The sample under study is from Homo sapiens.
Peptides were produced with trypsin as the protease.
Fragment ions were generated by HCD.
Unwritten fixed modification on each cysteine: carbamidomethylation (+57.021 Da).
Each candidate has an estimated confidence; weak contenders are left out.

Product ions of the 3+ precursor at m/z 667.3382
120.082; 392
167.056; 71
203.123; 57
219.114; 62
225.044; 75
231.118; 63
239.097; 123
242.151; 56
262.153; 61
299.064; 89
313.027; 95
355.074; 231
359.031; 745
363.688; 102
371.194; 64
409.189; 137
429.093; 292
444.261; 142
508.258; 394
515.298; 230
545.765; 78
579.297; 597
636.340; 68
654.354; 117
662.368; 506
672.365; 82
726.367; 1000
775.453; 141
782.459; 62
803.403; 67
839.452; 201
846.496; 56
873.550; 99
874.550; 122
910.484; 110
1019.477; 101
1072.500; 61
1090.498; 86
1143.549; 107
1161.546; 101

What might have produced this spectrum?
AGIETTVMTDAAIFAVM[Oxidation]SR
Probability: 0.99

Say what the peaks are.
262.153: y2
409.189: y3
508.258: y4
579.297: y5
726.367: y6
363.688: y6++
839.452: y7
910.484: y8
242.151: b3
371.194: b4
672.365: b7
803.403: b8
1019.477: b10
1161.546: b12
444.261: y4-CH4SO
515.298: y5-CH4SO
662.368: y6-CH4SO
775.453: y7-CH4SO
654.354: b7-H2O
1072.500: b11-H2O
1143.549: b12-H2O
203.123: internal VM-CO
219.114: internal FA
231.118: internal VM
120.082: immonium F

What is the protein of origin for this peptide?
Translation initiation factor eIF2B subunit beta (EIF2B2, P49770), residues 210 to 228.